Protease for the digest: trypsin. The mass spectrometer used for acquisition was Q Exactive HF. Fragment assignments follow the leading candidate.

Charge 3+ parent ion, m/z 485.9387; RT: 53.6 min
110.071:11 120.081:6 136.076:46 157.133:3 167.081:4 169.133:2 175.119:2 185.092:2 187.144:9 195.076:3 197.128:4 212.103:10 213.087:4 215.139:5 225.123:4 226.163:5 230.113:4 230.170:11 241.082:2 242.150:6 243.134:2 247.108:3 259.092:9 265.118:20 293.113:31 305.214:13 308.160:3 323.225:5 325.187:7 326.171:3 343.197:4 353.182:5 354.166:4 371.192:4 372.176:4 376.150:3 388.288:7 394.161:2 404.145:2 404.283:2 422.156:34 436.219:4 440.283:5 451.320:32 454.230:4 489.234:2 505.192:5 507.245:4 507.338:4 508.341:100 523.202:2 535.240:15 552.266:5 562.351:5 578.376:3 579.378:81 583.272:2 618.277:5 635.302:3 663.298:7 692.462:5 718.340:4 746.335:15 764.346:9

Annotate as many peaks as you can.
y_1 +K[+304.2071]	451.320
y_1²⁺	226.163
y_2 +G	508.341
y_3 +A	579.378
y_4 +L	692.462
b_2 +YE	293.113
b_3 +E	422.156
b_4 +L	535.240
b_5 +Q	663.298
b_6 +T	764.346
y_3-NH3	562.351
b_3-H2O	404.145
b_6-H2O	746.335
a_2	265.118
a_3	394.161
a_4	507.245
a_5	635.302
internal-TL-CO	187.144
internal-TL-H2O	197.128
internal-QT-H2O	212.103
internal-TL	215.139
internal-EL-H2O	225.123
internal-QT	230.113
internal-EE-H2O	241.082
internal-LQ	242.150
internal-EL	243.134
internal-EE	259.092
internal-LQT-H2O	325.187
internal-LQT	343.197
internal-ELQ-H2O	353.182
internal-EEL-H2O	354.166
internal-ELQ	371.192
internal-EEL	372.176
imm Y	136.076
whole tag	305.214

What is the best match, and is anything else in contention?
YEELQTLAGK[+304.2071], very high, 99%

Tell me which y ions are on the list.
y1, y2, y3 and y4.

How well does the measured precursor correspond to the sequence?
Error +0.1 ppm vs. calculated m/z 485.9387.

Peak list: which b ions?
b2, b3, b4, b5 and b6.